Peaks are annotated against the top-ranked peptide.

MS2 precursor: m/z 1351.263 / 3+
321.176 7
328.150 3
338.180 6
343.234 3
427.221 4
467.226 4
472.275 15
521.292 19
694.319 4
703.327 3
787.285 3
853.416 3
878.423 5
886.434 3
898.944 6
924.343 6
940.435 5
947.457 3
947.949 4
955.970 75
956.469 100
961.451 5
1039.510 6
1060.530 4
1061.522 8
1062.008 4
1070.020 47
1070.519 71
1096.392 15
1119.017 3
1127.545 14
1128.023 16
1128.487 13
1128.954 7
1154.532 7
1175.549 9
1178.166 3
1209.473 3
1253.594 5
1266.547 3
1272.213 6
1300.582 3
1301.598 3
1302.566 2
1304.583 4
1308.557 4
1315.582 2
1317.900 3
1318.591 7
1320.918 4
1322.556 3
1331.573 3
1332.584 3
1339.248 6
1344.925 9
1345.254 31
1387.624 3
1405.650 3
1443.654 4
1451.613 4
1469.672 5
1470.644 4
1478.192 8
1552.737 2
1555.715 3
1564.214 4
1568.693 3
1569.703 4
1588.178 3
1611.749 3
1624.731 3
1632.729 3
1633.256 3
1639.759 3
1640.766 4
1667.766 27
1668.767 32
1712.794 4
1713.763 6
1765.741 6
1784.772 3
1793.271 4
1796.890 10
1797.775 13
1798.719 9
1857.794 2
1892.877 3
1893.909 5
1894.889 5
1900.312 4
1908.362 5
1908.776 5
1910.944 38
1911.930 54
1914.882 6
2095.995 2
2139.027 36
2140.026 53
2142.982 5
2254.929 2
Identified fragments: nothing assigned
Best hit: not identified
Observed mass: 4050.767 Da

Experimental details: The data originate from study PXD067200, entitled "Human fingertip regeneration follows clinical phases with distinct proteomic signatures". Species sampled: Homo sapiens. Sample conditions: material: wound fluid; clinical group: fingertip amputation wound; treatment: silicone finger cap. Digestion of the proteins employed trypsin. Acquisition instrument: Q Exactive HF.